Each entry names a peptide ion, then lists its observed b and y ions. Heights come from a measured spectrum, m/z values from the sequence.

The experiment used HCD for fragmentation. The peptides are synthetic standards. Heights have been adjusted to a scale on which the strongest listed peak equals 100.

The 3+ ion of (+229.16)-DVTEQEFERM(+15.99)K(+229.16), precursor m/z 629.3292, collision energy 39
340.210, 12% y3(2+)
345.197, 100% b1
376.276, 79% y1
444.266, 57% b2
478.265, 15% y5(2+)
523.311, 13% y2
545.313, 65% b3
606.816, 10% y7(2+)
674.356, 99% b4
682.338, 42% b9(2+)
771.395, 7% y10(2+)
802.414, 58% b5
931.457, 65% b6
1078.525, 14% b7
1207.568, 15% b8

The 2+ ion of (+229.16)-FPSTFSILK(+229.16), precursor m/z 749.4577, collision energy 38
376.276, 46% y1
377.239, 100% b1
474.291, 3% b2
489.360, 35% y2
561.323, 8% b3
602.444, 12% y3
662.371, 8% b4
689.476, 18% y4
809.440, 7% b5
836.544, 10% y5
896.472, 11% b6
937.592, 7% y6
1009.556, 7% b7
1024.624, 6% y7
1121.677, 55% y8

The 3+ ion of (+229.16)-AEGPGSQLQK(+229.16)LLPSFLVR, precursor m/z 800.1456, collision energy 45
175.119, 100% y1
274.187, 10% y2
301.207, 49% b1
387.271, 8% y3
430.250, 61% b2
487.271, 48% b3
534.340, 8% y4
584.324, 3% b4
621.372, 9% y5
641.346, 29% b5
651.429, 2% y9(2+)
715.458, 2% y10(2+)
718.425, 63% y6
727.922, 38% b10(2+)
784.464, 24% b11(2+)
831.509, 27% y7
841.006, 12% b12(2+)
856.436, 42% b7
933.048, 3% b14(2+)
944.593, 27% y8
956.583, 5% y15(2+)
969.520, 19% b8
1049.615, 2% y17(2+)
1097.579, 21% b9
1301.851, 8% y9
1429.909, 4% y10
1542.993, 3% y11

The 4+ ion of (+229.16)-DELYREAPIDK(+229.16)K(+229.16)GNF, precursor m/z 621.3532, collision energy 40
166.086, 5% y1
280.129, 2% y2
345.197, 65% b1
453.748, 42% b5(2+)
459.615, 4% y8(3+)
474.240, 83% b2
518.269, 28% b6(2+)
526.337, 92% y5(2+)
553.788, 13% b7(2+)
578.342, 4% y11(3+)
583.850, 22% y6(2+)
587.324, 92% b3
597.001, 4% b11(3+)
602.314, 8% b8(2+)
632.696, 3% y12(3+)
640.392, 14% y7(2+)
658.856, 5% b9(2+)
670.391, 17% y13(3+)
688.919, 86% y8(2+)
694.409, 15% y4
713.405, 24% y14(3+)
716.370, 100% b10(2+)
724.437, 29% y9(2+)
750.387, 28% b4
788.959, 20% y10(2+)
1106.568, 2% b7
1431.732, 6% b10

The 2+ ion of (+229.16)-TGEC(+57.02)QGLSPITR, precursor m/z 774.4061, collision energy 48
175.119, 100% y1
276.167, 18% y2
331.218, 32% b1
372.224, 5% y7(2+)
388.239, 27% b2
389.251, 3% y3
486.303, 31% y4
517.282, 72% b3
573.336, 11% y5
677.313, 33% b4
743.441, 10% y7
805.371, 31% b5
862.393, 57% b6
975.477, 12% b7
1031.530, 7% y9
1062.509, 9% b8
1217.594, 4% y11

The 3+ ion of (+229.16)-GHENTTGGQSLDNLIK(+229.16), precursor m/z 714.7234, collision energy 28
334.172, 4% b4(2+)
376.276, 74% y1
384.696, 5% b5(2+)
424.251, 5% b2
435.219, 5% b6(2+)
463.730, 5% b7(2+)
489.360, 100% y2
492.241, 11% b8(2+)
553.293, 5% b3
556.270, 40% b9(2+)
599.786, 42% b10(2+)
602.444, 21% y3
656.328, 7% b11(2+)
667.336, 7% b4
713.842, 44% b12(2+)
716.487, 28% y4
768.384, 7% b5
770.863, 47% b13(2+)
827.405, 37% b14(2+)
831.514, 35% y5
869.431, 7% b6
883.947, 4% b15(2+)
926.453, 4% b7
944.598, 9% y6
983.474, 5% b8
1031.630, 9% y7
1111.533, 7% b9
1198.565, 2% b10
1273.731, 2% y10

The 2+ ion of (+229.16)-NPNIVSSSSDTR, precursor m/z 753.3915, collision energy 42
175.119, 17% y1
276.167, 100% y2
344.213, 45% b1
391.194, 1% y3
441.266, 4% b2
555.309, 16% b3
565.258, 2% y5
652.290, 2% y6
668.393, 14% b4
739.322, 6% y7
767.461, 5% b5
838.390, 6% y8
854.493, 2% b6
941.525, 1% b7
951.474, 3% y9
1065.517, 2% y10
1162.570, 11% y11
1230.616, 2% b10

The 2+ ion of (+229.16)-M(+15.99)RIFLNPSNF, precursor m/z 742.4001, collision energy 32
166.086, 11% y1
280.129, 36% y2
367.161, 9% y3
453.775, 8% b5(2+)
464.214, 100% y4
510.797, 43% b6(2+)
533.307, 6% b2
559.323, 20% b7(2+)
578.257, 12% y5
602.839, 44% b8(2+)
659.861, 51% b9(2+)
793.459, 8% b4
906.543, 12% b5
1020.586, 45% b6
1107.595, 13% y9
1204.671, 8% b8

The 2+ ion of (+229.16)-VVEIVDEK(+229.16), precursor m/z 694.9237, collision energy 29
329.239, 60% b1
376.276, 28% y1
428.307, 34% b2
505.318, 100% y2
557.350, 40% b3
620.345, 28% y3
670.434, 33% b4
719.414, 41% y4
769.502, 25% b5
832.498, 31% y5
884.529, 79% b6
961.540, 40% y6
1013.572, 21% b7
1060.609, 70% y7

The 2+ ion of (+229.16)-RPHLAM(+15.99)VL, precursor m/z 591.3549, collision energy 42
132.102, 5% y1
231.170, 8% y2
367.237, 43% b4(2+)
386.271, 13% b1
402.756, 100% b5(2+)
476.273, 20% b6(2+)
483.324, 4% b2
525.808, 2% b7(2+)
620.383, 10% b3
733.467, 5% b4
804.504, 7% b5

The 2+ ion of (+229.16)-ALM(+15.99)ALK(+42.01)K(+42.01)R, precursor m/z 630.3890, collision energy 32
175.119, 100% y1
301.207, 86% b1
345.224, 11% y2
414.291, 51% b2
515.330, 12% y3
561.327, 16% b3
628.414, 16% y4
632.364, 19% b4
699.451, 32% y5
745.448, 22% b5
846.487, 10% y6
915.553, 22% b6
959.571, 13% y7
1085.659, 9% b7

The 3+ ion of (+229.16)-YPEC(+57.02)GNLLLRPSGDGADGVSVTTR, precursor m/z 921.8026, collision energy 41
175.119, 45% y1
276.167, 10% y2
377.214, 8% y3
393.234, 62% b1
476.283, 5% y4
490.286, 3% b2
563.315, 6% y5
619.329, 21% b3
659.815, 1% y14(2+)
662.383, 3% y6
719.405, 100% y7
723.392, 5% b10(2+)
737.866, 1% y15(2+)
779.360, 6% b4
794.408, 2% y16(2+)
834.432, 6% y8
836.381, 9% b5
850.950, 1% y17(2+)
901.459, 15% b14(2+)
929.970, 4% b15(2+)
950.424, 37% b6
962.490, 45% y10
965.488, 2% b16(2+)
993.024, 3% y20(2+)
1023.002, 14% b17(2+)
1051.512, 11% b18(2+)
1063.508, 14% b7
1073.039, 5% y21(2+)
1077.517, 3% y11
1134.539, 4% y12
1137.561, 2% y22(2+)
1144.563, 3% b20(2+)
1176.592, 6% b8
1186.087, 13% y23(2+)
1221.571, 5% y13
1289.676, 3% b9
1295.144, 1% b23(2+)
1318.623, 26% y14